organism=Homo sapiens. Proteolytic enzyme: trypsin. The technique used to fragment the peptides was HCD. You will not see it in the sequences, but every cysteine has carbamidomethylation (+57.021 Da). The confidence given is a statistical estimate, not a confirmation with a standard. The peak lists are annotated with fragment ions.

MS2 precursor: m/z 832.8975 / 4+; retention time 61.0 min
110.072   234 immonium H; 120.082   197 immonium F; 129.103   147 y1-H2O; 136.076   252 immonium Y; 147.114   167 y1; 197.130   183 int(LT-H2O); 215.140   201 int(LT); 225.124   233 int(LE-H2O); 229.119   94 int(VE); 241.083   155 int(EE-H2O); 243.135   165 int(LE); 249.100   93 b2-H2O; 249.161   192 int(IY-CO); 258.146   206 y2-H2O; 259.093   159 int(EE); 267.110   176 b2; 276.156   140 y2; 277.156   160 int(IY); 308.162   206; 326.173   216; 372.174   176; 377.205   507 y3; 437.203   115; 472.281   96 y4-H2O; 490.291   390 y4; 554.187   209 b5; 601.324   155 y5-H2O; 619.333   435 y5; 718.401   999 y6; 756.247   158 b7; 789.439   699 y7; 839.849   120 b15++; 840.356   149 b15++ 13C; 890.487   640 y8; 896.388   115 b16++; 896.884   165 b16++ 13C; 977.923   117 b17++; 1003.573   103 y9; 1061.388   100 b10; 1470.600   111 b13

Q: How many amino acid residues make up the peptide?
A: The peptide has 29 residues.

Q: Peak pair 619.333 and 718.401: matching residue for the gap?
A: Between the peaks lies a gap of 99.068, matching valine (V), for which the residue mass is 99.068.

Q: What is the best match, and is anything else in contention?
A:
1) HEDGDSN[Deamidated]GTFFVYHAIYLEELTAVELTEK (99%)

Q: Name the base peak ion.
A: The ion at m/z 718.401 is y6, corresponding to the last 6 residues (VELTEK), charge 1+.

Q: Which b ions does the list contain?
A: b2, b5, b7, b10, b13, b15, b16 and b17.

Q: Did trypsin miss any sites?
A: Missed sites: 0.

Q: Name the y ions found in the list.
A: y1, y2, y3, y4, y5, y6, y7, y8 and y9.